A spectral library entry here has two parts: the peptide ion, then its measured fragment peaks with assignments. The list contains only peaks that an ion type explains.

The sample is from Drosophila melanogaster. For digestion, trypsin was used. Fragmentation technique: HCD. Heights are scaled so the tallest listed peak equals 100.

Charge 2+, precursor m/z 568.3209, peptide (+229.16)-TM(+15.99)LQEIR
(101.071,10%) <immonium Q>
(112.087,10%) <immonium R-NH3>
(158.093,34%) <y(1)-NH3>
(175.119,100%) <y(1)>
(230.170,87%) <cleaved tag>
(271.177,14%) <y(2)-NH3>
(288.203,100%) <y(2)>
(303.223,30%) <a(1)>
(331.217,25%) <b(1)>
(371.193,9%) <internal LQE>
(414.255,38%) <b(2)-CH4SO>
(417.246,9%) <y(3)>
(478.254,16%) <b(2)>
(527.339,32%) <b(3)-CH4SO>
(528.277,8%) <y(4)-NH3>
(536.322,22%) <precursor-CH4SO 2+>
(655.398,40%) <b(4)-CH4SO>
(658.389,13%) <y(5)>
(741.427,22%) <y(6)-CH4SO>
(784.442,36%) <b(5)-CH4SO>
Match confidence: secure, 98%